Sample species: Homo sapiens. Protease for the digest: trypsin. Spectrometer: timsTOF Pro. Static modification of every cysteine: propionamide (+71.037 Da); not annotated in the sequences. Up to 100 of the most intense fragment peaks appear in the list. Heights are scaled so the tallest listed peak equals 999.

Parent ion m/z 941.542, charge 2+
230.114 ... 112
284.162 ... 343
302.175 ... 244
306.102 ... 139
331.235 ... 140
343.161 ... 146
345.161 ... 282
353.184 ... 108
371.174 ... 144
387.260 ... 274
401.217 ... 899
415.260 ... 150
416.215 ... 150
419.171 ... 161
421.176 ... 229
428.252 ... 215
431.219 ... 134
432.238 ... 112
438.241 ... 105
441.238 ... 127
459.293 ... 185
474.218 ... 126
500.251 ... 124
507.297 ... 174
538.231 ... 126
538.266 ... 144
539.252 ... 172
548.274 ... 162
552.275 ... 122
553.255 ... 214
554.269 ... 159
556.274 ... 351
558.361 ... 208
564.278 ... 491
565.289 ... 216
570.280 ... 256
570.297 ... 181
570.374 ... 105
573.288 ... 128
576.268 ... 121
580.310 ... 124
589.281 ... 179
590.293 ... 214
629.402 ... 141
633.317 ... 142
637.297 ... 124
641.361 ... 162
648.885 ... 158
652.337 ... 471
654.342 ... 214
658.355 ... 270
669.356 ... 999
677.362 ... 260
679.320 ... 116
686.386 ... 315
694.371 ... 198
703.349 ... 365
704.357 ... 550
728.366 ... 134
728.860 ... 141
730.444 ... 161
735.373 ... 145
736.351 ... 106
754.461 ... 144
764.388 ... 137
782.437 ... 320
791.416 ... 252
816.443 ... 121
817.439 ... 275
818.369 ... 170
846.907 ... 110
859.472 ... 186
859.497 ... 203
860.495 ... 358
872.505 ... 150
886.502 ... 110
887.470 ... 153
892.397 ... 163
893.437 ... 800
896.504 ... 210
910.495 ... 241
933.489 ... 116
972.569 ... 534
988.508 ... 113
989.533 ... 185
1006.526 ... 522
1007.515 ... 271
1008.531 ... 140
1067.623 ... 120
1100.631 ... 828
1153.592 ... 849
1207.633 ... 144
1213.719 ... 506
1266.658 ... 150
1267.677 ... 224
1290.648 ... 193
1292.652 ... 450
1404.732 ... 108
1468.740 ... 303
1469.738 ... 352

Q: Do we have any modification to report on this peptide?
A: No, none.

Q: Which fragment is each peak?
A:
  331.235 y3+
  459.293 y5+
  558.361 y6+
  629.402 y7+
  730.444 y8+
  859.497 y9+
  972.569 y10+
  1100.631 y11+
  1213.719 y12+
  343.161 b4+
  570.280 b6+
  669.356 b7+
  782.437 b8+
  910.495 b9+
  438.241 b5-H2O+
  552.275 b6-H2O+
  553.255 b6-NH3+
  652.337 b7-NH3+
  641.361 a7+

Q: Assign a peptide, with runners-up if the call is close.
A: LDGGLNVIQLETAVGAAIK
Certainty: 99%